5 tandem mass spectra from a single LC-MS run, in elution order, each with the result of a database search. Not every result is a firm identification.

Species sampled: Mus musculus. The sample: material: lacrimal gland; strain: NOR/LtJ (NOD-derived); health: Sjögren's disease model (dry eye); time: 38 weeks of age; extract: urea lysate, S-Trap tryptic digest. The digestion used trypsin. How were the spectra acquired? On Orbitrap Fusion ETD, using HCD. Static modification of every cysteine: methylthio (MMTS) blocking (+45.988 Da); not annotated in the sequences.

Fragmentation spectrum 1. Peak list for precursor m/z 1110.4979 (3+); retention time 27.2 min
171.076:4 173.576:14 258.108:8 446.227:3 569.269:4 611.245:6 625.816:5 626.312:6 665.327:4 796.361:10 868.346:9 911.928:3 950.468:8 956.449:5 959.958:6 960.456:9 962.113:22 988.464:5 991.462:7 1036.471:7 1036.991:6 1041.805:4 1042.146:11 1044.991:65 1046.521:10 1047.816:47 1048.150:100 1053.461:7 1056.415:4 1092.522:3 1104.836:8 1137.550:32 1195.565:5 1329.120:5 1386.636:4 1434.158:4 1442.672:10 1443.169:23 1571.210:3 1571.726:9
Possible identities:
1. GMP[Oxidation]GSP[Oxidation]GGPGNDGKP[Oxidation]GPP[Oxidation]GSQGESGRP[Oxidation]GPP[Oxidation]GPSGPR: very low, 25%
2. another sequence or form: medium, 75%
Fragment assignments:
171.076 4 ?
173.576 14 ?
258.108 8 internal P[Oxidation]GS
446.227 3 ?
569.269 4 internal PGNDGK
611.245 6 ?
625.816 5 y13++
626.312 6 y13++ 13C
665.327 4 y7-H2O
796.361 10 ?
868.346 9 ?
911.928 3 ?
950.468 8 y10
956.449 5 ?
959.958 6 y20++
960.456 9 y20++ 13C
962.113 22 ?
988.464 5 y21++
991.462 7 ?
1036.471 7 y22-NH3++
1036.991 6 ?
1041.805 4 ?
1042.146 11 ?
1044.991 65 y22++
1046.521 10 ?
1047.816 47 y34+++
1048.150 100 y34+++ 13C
1053.461 7 ?
1056.415 4 b12
1092.522 3 ?
1104.836 8 prec-NH3+++
1137.550 32 y24++
1195.565 5 ?
1329.120 5 y28++
1386.636 4 ?
1434.158 4 y31-NH3++
1442.672 10 y31++
1443.169 23 y31++ 13C
1571.210 3 y34++
1571.726 9 ?

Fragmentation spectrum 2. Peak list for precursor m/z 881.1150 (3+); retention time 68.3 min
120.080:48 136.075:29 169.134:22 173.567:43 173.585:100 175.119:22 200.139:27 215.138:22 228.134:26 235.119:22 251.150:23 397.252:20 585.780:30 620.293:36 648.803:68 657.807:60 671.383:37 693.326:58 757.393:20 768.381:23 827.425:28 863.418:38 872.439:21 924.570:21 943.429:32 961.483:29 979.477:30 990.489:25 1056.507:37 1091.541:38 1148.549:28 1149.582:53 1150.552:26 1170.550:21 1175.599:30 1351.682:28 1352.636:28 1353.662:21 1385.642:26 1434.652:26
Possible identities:
1. IELNDGHSIPVLGFGTYATEEHLK via the M+1 peak: fairly high, 90%
Fragment assignments:
120.080 48 immonium F
136.075 29 immonium Y
169.134 22 ?
173.567 43 ?
173.585 100 ?
175.119 22 ?
200.139 27 ?
215.138 22 a2
228.134 26 ?
235.119 22 ?
251.150 23 ?
397.252 20 y3
585.780 30 ?
620.293 36 ?
648.803 68 ?
657.807 60 ?
671.383 37 ?
693.326 58 ?
757.393 20 ?
768.381 23 ?
827.425 28 y7
863.418 38 ?
872.439 21 ?
924.570 21 ?
943.429 32 ?
961.483 29 ?
979.477 30 b9
990.489 25 y8
1056.507 37 ?
1091.541 38 y9
1148.549 28 y10
1149.582 53 ?
1150.552 26 ?
1170.550 21 ?
1175.599 30 b11
1351.682 28 ?
1352.636 28 y12
1353.662 21 ?
1385.642 26 ?
1434.652 26 ?

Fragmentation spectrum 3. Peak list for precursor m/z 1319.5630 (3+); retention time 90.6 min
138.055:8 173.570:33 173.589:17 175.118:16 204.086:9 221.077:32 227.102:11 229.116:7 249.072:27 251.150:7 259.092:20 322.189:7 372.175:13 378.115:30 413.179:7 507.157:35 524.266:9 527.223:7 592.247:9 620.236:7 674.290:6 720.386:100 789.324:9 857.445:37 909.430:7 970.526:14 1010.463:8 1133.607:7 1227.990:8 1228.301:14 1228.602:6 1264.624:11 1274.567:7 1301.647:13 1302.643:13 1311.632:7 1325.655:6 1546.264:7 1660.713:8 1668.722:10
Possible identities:
1. CVEELPEWNFDGSSTFQSEGSNSDMYLHPVAMFR via the M+1 peak: fairly high, 90%
Fragment assignments:
138.055 8 ?
173.570 33 ?
173.589 17 ?
175.118 16 y1
204.086 9 ?
221.077 32 a2
227.102 11 internal PE
229.116 7 internal VE
249.072 27 b2
251.150 7 internal LH
259.092 20 internal EE
322.189 7 y2
372.175 13 internal EEL
378.115 30 b3
413.179 7 internal PEW
507.157 35 b4
524.266 9 y4
527.223 7 internal PEWN
592.247 9 a5
620.236 7 b5
674.290 6 internal PEWNF
720.386 100 y6
789.324 9 internal PEWNFD
857.445 37 y7
909.430 7 ?
970.526 14 y8
1010.463 8 ?
1133.607 7 y9
1227.990 8 ?
1228.301 14 ?
1228.602 6 ?
1264.624 11 y10
1274.567 7 y23++
1301.647 13 ?
1302.643 13 ?
1311.632 7 ?
1325.655 6 ?
1546.264 7 ?
1660.713 8 ?
1668.722 10 y29++

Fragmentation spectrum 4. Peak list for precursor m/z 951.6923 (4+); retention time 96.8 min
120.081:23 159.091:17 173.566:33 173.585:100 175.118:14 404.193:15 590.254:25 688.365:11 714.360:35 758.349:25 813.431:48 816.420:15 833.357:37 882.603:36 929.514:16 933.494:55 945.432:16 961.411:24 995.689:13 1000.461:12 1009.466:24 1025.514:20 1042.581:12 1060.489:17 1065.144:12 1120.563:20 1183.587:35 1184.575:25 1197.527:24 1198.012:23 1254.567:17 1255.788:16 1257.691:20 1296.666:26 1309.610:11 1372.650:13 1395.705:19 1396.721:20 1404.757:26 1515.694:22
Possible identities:
1. IMRPTDVPDTGLLCDLLWSDPDKDVQGWGENDR via the M+1 peak: fairly high, 90%
Fragment assignments:
120.081 23 ?
159.091 17 immonium W
173.566 33 ?
173.585 100 ?
175.118 14 y1
404.193 15 y3
590.254 25 y5
688.365 11 ?
714.360 35 b6
758.349 25 y13++
813.431 48 b7
816.420 15 ?
833.357 37 y7
882.603 36 ?
929.514 16 ?
933.494 55 ?
945.432 16 ?
961.411 24 y8
995.689 13 ?
1000.461 12 y17-NH3++
1009.466 24 ?
1025.514 20 b9
1042.581 12 ?
1060.489 17 y9
1065.144 12 ?
1120.563 20 ?
1183.587 35 b11
1184.575 25 b21-NH3++
1197.527 24 y20++
1198.012 23 ?
1254.567 17 ?
1255.788 16 ?
1257.691 20 ?
1296.666 26 b12
1309.610 11 ?
1372.650 13 ?
1395.705 19 ?
1396.721 20 ?
1404.757 26 ?
1515.694 22 y13

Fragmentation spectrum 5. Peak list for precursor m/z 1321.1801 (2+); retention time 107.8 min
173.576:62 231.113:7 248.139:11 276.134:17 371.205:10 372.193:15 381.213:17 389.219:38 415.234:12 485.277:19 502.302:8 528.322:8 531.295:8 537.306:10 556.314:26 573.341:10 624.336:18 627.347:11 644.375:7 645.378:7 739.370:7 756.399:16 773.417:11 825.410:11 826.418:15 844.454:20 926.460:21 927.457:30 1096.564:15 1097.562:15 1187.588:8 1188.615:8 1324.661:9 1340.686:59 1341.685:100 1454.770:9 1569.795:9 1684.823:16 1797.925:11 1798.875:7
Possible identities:
1. QFLLAAEAIDDIPFGITSNSGVFSK via the M+1 peak: low, 55%
2. QFLLAAEAIDDIPFGITSN[Deamidated]SGVFSK: very low, 10%
3. another sequence or form: very low, 35%
Fragment assignments for the leading candidate:
173.576 62 ?
231.113 7 ?
248.139 11 a2
276.134 17 b2
371.205 10 b3-H2O
372.193 15 b3-NH3
381.213 17 y3
389.219 38 b3
415.234 12 internal IPFG
485.277 19 b4-NH3
502.302 8 b4
528.322 8 ?
531.295 8 ?
537.306 10 y5
556.314 26 b5-NH3
573.341 10 b5
624.336 18 y6
627.347 11 b6-NH3
644.375 7 b6
645.378 7 b6 13C
739.370 7 ?
756.399 16 b7-NH3
773.417 11 b7
825.410 11 y8
826.418 15 y8 13C
844.454 20 b8
926.460 21 y9
927.457 30 y9 13C
1096.564 15 y11
1097.562 15 y11 13C
1187.588 8 b11
1188.615 8 ?
1324.661 9 ?
1340.686 59 y13
1341.685 100 y13 13C
1454.770 9 ?
1569.795 9 ?
1684.823 16 ?
1797.925 11 b17-H2O
1798.875 7 ?